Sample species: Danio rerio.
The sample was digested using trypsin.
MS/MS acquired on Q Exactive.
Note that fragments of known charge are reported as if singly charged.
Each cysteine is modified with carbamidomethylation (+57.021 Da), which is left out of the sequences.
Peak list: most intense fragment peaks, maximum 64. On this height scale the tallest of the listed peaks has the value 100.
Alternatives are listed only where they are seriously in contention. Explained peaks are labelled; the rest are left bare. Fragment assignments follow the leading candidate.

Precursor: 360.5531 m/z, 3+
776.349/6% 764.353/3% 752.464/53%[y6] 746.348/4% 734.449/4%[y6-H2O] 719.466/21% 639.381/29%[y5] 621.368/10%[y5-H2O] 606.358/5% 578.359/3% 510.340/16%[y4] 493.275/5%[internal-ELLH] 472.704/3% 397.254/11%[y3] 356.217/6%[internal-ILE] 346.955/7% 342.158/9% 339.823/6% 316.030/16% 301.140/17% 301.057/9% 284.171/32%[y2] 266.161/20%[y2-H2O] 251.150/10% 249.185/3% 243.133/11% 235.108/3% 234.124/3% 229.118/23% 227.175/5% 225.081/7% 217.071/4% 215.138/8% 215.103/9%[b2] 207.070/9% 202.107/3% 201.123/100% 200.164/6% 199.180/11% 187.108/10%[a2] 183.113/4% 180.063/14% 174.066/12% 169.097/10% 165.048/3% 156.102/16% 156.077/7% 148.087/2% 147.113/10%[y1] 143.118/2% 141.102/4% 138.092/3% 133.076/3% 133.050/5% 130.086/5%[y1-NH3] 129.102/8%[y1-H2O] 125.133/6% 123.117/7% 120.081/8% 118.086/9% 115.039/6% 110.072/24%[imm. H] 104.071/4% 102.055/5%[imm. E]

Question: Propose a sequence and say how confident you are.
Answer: VDILELLHK [99%]

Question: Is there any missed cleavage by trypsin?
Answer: It has none.

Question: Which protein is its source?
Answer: Eukaryotic translation initiation factor 4E transporter isoform X1 (eif4enif1, A0AC58JRD3), residues 380 to 388.